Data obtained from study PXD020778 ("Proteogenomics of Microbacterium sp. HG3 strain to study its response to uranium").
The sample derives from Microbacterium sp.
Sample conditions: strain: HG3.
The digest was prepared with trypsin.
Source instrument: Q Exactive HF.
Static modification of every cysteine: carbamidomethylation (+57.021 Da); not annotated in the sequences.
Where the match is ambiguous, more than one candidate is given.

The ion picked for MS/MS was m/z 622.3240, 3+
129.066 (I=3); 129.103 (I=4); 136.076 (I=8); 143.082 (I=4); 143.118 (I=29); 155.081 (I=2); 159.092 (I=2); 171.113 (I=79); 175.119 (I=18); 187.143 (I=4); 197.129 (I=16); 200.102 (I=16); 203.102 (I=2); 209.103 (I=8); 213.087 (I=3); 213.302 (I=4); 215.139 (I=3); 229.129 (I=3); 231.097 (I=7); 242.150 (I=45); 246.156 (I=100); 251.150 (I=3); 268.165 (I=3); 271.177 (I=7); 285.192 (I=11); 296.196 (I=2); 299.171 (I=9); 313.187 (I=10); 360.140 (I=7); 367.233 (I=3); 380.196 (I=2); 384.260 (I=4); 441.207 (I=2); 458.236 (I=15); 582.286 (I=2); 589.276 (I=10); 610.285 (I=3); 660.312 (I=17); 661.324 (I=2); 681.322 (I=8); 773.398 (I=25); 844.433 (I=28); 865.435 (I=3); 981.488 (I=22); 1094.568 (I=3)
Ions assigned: 175.12 y1 +R; 246.16 y2 +A; 458.24 y4 +PD; 589.28 y5 +M; 660.31 y6 +A; 773.40 y7 +L; 844.43 y8 +A; 981.49 y9 +H; 1094.57 y10 +L; 171.11 b2 +LG; 242.15 b3 +A; 313.19 b4 +A; 229.13 y2-NH3; 441.21 y4-NH3; 143.12 a2; 285.19 a4; 129.07 internal-GA; 143.08 internal-AA; 200.10 internal-GAA; 203.10 internal-TE-CO; 209.10 internal-HA; 213.09 internal-PD; 231.10 internal-TE; 251.15 internal-LH; 299.17 internal-GAAV; 360.14 internal-TEE
Interpretation: LGAAVTEELHALAMPDAR
Certainty: 99%
Modifications: none | Precursor error: -0.6 ppm | Matched intensity: 85% | Bonds covered: 12 of 17 | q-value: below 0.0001 | Protein: DNA repair protein RecN (recN, A0AAJ6AQU4) | Location: 382-399 | Precursor neutral mass: 1863.950 Da | Order not shown by the fragments: L1-G2, V5-E8, P15-D16